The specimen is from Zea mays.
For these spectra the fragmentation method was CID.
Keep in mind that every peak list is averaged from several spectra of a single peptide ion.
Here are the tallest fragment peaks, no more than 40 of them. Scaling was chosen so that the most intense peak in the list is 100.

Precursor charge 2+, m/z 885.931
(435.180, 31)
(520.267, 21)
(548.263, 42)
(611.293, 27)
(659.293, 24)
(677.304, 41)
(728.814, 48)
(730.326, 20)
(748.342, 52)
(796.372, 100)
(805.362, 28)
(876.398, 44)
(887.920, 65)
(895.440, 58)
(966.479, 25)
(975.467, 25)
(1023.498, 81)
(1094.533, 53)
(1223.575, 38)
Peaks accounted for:
- 611.293: y5
- 796.372: y7 +GQ
- 895.440: y8 +V
- 966.479: y9 +A
- 1023.498: y10 +G
- 1094.533: y11 +A
- 1223.575: y12 +E
- 435.180: b4
- 548.263: b5 +L
- 677.304: b6 +E
- 748.342: b7 +A
- 805.362: b8 +G
- 876.398: b9 +A
- 975.467: b10 +V
- 659.293: b6-H2O
- 730.326: b7-H2O
- 520.267: a5
Hits:
1. ASFELEAGAVGQTTDFK, very strong
Mods: none
Monoisotopic mass: 1769.8472 Da
Backbone bonds with an ion: 8 of 16